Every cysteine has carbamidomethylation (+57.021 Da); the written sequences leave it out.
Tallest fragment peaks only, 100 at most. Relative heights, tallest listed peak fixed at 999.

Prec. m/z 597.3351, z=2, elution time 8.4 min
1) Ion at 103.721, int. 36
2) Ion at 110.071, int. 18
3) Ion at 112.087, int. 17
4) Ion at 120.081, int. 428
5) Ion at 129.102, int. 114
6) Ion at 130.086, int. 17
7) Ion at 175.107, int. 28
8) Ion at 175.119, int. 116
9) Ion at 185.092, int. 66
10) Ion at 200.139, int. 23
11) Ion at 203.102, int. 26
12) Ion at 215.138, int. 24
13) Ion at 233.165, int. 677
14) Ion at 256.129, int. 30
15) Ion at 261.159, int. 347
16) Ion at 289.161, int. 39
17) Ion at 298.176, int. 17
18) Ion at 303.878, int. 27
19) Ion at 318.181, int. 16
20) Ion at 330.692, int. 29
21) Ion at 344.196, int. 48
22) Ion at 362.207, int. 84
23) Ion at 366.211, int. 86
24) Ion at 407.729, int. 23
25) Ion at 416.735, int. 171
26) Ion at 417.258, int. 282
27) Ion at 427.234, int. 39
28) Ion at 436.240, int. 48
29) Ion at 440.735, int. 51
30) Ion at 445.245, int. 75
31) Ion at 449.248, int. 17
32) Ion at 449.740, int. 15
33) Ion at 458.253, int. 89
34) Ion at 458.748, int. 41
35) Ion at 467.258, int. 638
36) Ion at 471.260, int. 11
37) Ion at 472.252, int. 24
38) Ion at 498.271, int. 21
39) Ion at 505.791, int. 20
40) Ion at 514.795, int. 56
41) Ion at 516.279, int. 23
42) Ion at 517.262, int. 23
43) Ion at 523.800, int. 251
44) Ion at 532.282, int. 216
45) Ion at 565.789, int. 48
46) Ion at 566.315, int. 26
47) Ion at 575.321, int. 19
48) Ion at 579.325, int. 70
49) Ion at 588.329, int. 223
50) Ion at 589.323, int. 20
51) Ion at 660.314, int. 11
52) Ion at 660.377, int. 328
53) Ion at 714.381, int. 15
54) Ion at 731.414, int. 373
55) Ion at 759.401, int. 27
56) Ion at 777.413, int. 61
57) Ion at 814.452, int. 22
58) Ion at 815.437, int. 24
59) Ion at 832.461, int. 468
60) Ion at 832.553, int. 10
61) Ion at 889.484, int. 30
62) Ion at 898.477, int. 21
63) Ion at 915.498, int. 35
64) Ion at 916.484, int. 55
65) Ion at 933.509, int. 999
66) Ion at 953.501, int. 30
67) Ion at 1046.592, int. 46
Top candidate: FLTTAKDKNR
Confidence: 99%
Molecular formula: C52H88N16O16
Monoisotopic mass: 1192.6564 Da
Bonds covered: 9 of 9
Protein match: Complement C3 (C3, P01024)
Location: 1210-1219
Neutral mass: 1192.656 Da
Ions assigned: 175.12 (y1); 289.16 (y2); 417.26 (y3); 532.28 (y4); 660.38 (y5); 330.69 (y5(2+)); 731.41 (y6); 366.21 (y6(2+)); 832.46 (y7); 416.74 (y7(2+)); 933.51 (y8); 467.26 (y8(2+)); 1046.59 (y9); 523.80 (y9(2+)); 261.16 (b2); 362.21 (b3); 777.41 (b7); 714.38 (y6-17); 814.45 (y7-18); 815.44 (y7-17); 407.73 (y7-18(2+)); 915.50 (y8-18); 916.48 (y8-17); 458.25 (y8-18(2+)); 458.75 (y8-17(2+)); 514.80 (y9-18(2+)); 344.20 (b3-18); 445.25 (b4-18); 516.28 (b5-18); 759.40 (b7-18); 233.17 (a2); 588.33 (precursor-18(2+)); 175.11 (int. TT-28); 185.09 (int. TT-18); 200.14 (int. AK); 203.10 (int. TT); 215.14 (int. LT); 112.09 (immonium R-17); 120.08 (immonium F)

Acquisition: Sampled organism(s): Homo sapiens. Sample details: material: right atrium biopsy; clinical group: mitral valve regurgitation; fraction: 12. The proteins had been digested by trypsin. Instrument: Q Exactive, HCD.